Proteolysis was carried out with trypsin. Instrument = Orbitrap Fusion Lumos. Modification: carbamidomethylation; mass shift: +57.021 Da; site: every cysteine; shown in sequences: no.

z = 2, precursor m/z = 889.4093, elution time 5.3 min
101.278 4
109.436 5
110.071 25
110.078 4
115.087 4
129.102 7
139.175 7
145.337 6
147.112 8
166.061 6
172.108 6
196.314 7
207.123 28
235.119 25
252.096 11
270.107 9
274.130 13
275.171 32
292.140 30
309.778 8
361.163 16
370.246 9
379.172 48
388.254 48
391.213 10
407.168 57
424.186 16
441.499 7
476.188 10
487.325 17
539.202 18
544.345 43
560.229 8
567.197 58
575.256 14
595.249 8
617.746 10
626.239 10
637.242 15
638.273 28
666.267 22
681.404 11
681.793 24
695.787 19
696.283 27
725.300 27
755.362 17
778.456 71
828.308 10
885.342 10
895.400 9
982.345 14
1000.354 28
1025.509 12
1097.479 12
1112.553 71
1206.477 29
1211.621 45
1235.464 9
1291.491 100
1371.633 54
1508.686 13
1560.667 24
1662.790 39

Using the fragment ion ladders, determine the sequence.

For the precursor at m/z 889.4093 in charge state 2+, the neutral mass is 1776.804 Da.

Start at 19.018 (water plus a proton) and follow the y series from the C-terminus:
y1 147.112: +128.094 = K
y? 275.171: +128.059 = possibly Q, or A + G
y? 388.254: +113.083 = L/I
y? 487.325: +99.071 = V
y? 544.345: +57.020 = G
y? 681.404: +137.059 = H
y? 778.456: +97.052 = P
y? 1025.509: +247.053 = possibly C(+57.02) + S
y? 1112.553: +87.044 = S
y? 1211.621: +99.068 = V
y? 1371.633: +160.012 = C(+57.02)
y? 1508.686: +137.053 = H
Delta (MH+ - last y): 269.13 = residues not identified by this step

b series read N-terminus first; origin at a proton (1.007):
b? 270.107: +269.100 = residues not identified by this step
b? 407.168: +137.061 = H
b? 567.197: +160.029 = C(+57.02)
b? 666.267: +99.070 = V
b? 1000.354: +334.087 = residues not identified by this step
b? 1291.491: +291.137 = possibly Q + Y
b? 1560.667: +269.176 = possibly L/I + R
End of the b ladder to MH+ - H2O: 199.13 = possibly A + K

b 1560.667 plus y 275.171 differs from the neutral mass plus two protons by 57.02 = G
b 1560.667 plus y 147.112 differs from the neutral mass plus two protons by 71.04 = A

Combined: (269.100 Da)HCVS(247.053 Da)PHGVLGAK. These steps give only the mass of each gap. L stands for leucine or isoleucine, which have the same mass.

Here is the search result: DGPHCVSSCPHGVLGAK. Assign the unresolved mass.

269.100 = DGP (calculated 269.101)
247.053 = SC[Carbamidomethyl] (calculated 247.063)
Calculated mass 1776.804 Da; observed 1776.804 Da.

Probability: 99%
Annotated peaks: 1291.491 b12, 1112.553 y11, 778.456 y8, 567.197 b5, 407.168 b4, 1371.633 y13, 379.172 a4, 388.254 y4, 1211.621 y12, 544.345 y6, 1662.790 y16, 275.171 y3, 292.140 int(GPH), 1000.354 b9, 638.273 a6, 207.123 int(PH-CO), 696.283 b13++ 13C, 110.071 imm H, 235.119 int(PH), 1560.667 b15, 666.267 b6, 695.787 b13++, 539.202 a5, 487.325 y5, 637.242 b12-H2O++, 982.345 b9-H2O, 1508.686 y14, 1025.509 y10, 252.096 b3-H2O, 681.404 y7, 617.746 b11++, 370.246 y4-H2O, 270.107 b3, 147.112 y1, 129.102 y1-H2O